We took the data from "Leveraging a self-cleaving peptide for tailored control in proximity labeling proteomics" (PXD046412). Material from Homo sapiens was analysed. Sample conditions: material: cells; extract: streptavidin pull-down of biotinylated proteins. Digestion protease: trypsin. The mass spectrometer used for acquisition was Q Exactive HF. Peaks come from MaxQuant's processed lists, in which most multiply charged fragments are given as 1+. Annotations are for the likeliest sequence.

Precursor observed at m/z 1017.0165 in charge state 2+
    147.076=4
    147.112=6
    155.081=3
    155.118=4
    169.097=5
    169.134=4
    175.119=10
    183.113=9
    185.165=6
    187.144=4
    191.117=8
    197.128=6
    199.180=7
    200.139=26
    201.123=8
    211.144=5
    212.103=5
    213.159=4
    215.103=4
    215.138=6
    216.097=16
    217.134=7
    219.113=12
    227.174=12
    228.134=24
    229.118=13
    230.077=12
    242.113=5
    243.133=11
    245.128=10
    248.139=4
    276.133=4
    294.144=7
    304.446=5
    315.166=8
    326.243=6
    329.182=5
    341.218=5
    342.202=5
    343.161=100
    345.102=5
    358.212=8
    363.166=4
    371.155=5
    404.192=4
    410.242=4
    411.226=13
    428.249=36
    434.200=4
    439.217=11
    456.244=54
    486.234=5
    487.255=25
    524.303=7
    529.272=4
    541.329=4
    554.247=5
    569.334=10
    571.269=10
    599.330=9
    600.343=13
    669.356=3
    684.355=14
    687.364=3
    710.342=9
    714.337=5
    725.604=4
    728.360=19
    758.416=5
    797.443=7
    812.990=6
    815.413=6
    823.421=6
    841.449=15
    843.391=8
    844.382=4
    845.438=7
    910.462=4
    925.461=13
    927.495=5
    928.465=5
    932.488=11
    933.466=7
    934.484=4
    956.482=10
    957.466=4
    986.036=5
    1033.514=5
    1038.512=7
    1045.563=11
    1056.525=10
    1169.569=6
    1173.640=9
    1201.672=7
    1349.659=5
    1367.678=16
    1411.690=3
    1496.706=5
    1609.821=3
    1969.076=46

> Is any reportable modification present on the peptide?
No, there is none to report.

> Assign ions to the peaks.
m/z 147.076: y2
m/z 201.123: a2
m/z 229.118: b2
m/z 242.113: int PGS
m/z 276.133: y3-H2O
m/z 294.144: y3
m/z 315.166: a3
m/z 329.182: int LSQ
m/z 341.218: int NLI
m/z 342.202: int LID
m/z 343.161: b3
m/z 358.212: int PFL
m/z 363.166: int SQF
m/z 404.192: y4-H2O
m/z 428.249: a4
m/z 434.200: int SQFA
m/z 439.217: b4-NH3
m/z 456.244: b4
m/z 486.234: int PGSPF
m/z 487.255: int PFLE
m/z 684.355: b6
m/z 687.364: int PFLELS
m/z 925.461: b9
m/z 1349.659: y13

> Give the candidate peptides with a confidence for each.
IDNLIDPGSPFLELSQFAG
Reliability: almost certain, 99%
Alternative assignments: n/a

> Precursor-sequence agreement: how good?
The calculated m/z is 1017.0149, so the error is +1.5 ppm.

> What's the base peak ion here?
The peak at m/z 343.161 is assigned to b3, which represents the first 3 residues (IDN), charge 1+.